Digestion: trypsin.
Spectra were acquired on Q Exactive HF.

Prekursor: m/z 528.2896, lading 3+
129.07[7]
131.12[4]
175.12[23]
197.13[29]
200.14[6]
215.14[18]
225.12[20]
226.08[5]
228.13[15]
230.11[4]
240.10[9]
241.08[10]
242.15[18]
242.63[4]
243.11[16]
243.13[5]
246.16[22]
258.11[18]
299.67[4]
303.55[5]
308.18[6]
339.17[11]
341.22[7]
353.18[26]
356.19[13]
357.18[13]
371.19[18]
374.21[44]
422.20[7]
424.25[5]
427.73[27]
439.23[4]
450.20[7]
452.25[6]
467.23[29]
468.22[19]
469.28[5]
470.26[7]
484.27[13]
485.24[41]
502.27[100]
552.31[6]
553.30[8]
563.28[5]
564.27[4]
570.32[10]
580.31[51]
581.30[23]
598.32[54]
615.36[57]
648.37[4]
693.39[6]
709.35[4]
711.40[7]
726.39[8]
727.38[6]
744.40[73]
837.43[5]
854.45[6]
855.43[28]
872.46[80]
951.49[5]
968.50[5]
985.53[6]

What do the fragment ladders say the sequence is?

Precursor (3+) at m/z 528.2896: neutral mass 1581.847 Da.

y series, read from the C-terminus, starting from water plus a proton (19.018):
y1 175.12: +156.10 = R
y2 246.16: +71.04 = A
y3 374.21: +128.05 = Q
y4 502.27: +128.06 = Q
y5 615.36: +113.09 = L/I
y6 744.40: +129.04 = E
y7 872.46: +128.06 = Q
y8 985.53: +113.07 = L/I
How far from the last y ion to MH+? 597.32 = unidentified residues

b series, N-terminal end first, starting from the mass of a proton (1.007):
b2 243.13: +242.12 = a gap consistent with E + L/I, or K + N
b3 371.19: +128.06 = Q
b4 485.24: +114.05 = N
b5 598.32: +113.08 = L/I
b6 711.40: +113.08 = L/I
b8 968.50: +257.10 = a gap consistent with A + W, or E + Q

Partial sequence: (242.12 Da)QNLLQELQQAR. Each L may be isoleucine.

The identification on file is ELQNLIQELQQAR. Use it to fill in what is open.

242.12 = EL (calculated 242.127)
The peptide's calculated mass is 1581.847 Da.

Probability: 0.99
Annotation:
mz,ion
502.27,y4
872.46,y7
744.40,y6
615.36,y5
598.32,b5
580.31,b5-H2O
374.21,y3
485.24,b4
467.23,b4-H2O
855.43,y7-NH3
427.73,y7-H2O++
353.18,b3-H2O
175.12,y1
246.16,y2
225.12,b2-H2O
258.11,int QE
215.14,a2
371.19,b3
242.15,int LQ
243.11,int QN
228.13,int NL
356.19,int LQN
484.27,y8-H2O++
570.32,a5
240.10,int QE-H2O
726.39,y6-H2O
711.40,b6
341.22,int NLI
854.45,y7-H2O
727.38,y6-NH3
985.53,y8
200.14,int NL-CO
308.18,y5++
693.39,b6-H2O
968.50,b8
243.13,b2
469.28,int LQNL
230.11,int QE-CO
299.67,y5-NH3++